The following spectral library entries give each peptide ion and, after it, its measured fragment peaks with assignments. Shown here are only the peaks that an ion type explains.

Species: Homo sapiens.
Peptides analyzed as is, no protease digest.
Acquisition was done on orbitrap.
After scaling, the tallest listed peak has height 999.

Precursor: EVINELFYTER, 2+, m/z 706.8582
120.081 719 F immonium
136.076 167 Y immonium
175.119 177 y1
201.124 999 a2
211.108 153 b2-H2O
228.135 164 internal IN
229.119 662 b2
357.176 201 internal INE
567.275 137 b5-H2O
568.271 373 y4
715.341 602 y5
828.424 508 y6
957.465 167 y7
1071.518 575 y8
1184.589 224 y9
Reliability: 99%